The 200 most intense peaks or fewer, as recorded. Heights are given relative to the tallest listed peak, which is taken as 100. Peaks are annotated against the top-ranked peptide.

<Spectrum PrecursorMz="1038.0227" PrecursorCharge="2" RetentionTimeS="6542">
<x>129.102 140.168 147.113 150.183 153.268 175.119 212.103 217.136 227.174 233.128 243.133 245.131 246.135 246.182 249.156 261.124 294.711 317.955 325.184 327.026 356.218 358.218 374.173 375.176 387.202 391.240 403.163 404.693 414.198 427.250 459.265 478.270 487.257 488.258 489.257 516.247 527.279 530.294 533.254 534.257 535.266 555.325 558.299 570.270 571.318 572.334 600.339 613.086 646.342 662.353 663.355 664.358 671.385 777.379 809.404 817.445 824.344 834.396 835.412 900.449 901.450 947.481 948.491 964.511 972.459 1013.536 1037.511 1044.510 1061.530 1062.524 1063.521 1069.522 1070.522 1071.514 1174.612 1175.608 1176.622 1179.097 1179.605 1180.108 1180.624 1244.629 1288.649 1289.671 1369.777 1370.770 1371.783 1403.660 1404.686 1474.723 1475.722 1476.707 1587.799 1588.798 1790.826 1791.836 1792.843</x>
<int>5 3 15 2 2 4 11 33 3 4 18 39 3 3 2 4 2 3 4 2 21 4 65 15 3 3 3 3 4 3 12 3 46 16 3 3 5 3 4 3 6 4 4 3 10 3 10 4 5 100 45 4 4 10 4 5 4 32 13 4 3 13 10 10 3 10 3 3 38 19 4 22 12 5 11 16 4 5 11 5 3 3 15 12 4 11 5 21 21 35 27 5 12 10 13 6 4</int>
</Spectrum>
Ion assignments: y1-H2O at 129.102, y1 at 147.113, a2 at 217.136, int LL at 227.174, int IE at 243.133, b2 at 245.131, b2 iso1 at 246.135, int IEL at 356.218, b3 at 374.173, b3 iso1 at 375.176, y3 at 391.240, int PSSM at 403.163, int LADN at 414.198, a4 at 459.265, y4 at 478.270, b4 at 487.257, b4 iso1 at 488.258, int PSSML at 516.247, b5 at 600.339, y6 at 662.353, y6 iso1 at 663.355, y6 iso2 at 664.358, b6 at 671.385, y7 at 777.379, y8 at 834.396, b8 at 900.449, b8 iso1 at 901.450, y9 at 947.481, y9 iso1 at 948.491, b9 at 1013.536, y10-NH3 at 1044.510, y10 at 1061.530, y10 iso1 at 1062.524, y10 iso2 at 1063.521, y11 at 1174.612, y11 iso1 at 1175.608, y12 at 1288.649, y13 at 1403.660, y14 at 1474.723, y14 iso1 at 1475.722, y15 at 1587.799, y15 iso1 at 1588.798
Putative IDs:
- MIELLADNINLGDPSSMLK picked at isotope +1	highly likely, 90%
Molecular formula: C89H152N22O30S2
Calculated mass: 2073.0486 Da
Matched intensity: 71%
Organism: Homo sapiens
Order not shown by the fragments: M1-I2, P14-S15, M17-L18

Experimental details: Taxon: Homo sapiens. The study asks whether the miRNA silencing factor GW182 from the cnidarian Nematostella works like its bilaterian counterparts. Fragments and mutants of Nematostella GW182 were used as baits for affinity purification from human HEK293 cells, with GST as the control, in two replicate series, to identify interaction partners such as CCR4-NOT and Argonaute. Recorded for this sample: strain: HEK293; material: cells; method: affinity purification LC-MS/MS, Q Exactive. The protease here was trypsin. Fragmentation = HCD.